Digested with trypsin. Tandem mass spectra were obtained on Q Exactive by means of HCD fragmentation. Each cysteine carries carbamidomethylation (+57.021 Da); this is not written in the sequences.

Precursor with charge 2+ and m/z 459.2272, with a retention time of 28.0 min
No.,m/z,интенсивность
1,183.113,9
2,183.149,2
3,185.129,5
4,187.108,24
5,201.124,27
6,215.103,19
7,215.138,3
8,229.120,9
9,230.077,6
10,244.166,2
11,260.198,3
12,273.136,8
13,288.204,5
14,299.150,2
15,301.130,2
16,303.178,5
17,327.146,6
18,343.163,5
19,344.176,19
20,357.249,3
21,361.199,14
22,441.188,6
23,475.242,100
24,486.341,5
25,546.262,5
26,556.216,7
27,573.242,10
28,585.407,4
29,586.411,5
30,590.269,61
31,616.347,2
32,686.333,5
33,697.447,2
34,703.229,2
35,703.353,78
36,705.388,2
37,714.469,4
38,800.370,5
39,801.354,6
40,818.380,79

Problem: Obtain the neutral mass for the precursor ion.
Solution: 916.440 Da, the result of (m/z minus 1.00728) times 2.

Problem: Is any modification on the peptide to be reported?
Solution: No, nothing to report.

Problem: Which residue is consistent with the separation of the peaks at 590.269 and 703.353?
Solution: Gap: 113.084 | Match: leucine or isoleucine (L/I) | Residue mass: 113.084

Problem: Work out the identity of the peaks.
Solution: y_2 +WR 361.199, y_3 +N 475.242, y_4 +D 590.269, y_5 +I 703.353, y_6 +D 818.380, b_2 +VD 215.103, y_2-NH3 344.176, y_4-NH3 573.242, y_6-H2O 800.370, y_6-NH3 801.354, a_2 187.108, int(DI-CO) 201.124, int(DI) 229.120, int(DN) 230.077, int(NW-CO) 273.136, int(NW) 301.130, int(IDN) 343.163

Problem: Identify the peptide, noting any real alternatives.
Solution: VDIDNWR, 99%

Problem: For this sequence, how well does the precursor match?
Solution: Expected m/z 459.2274; deviation -0.5 ppm.

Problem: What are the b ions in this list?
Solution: b2.

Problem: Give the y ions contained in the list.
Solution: y2, y3, y4, y5 and y6.

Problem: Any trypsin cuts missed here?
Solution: Count: 0.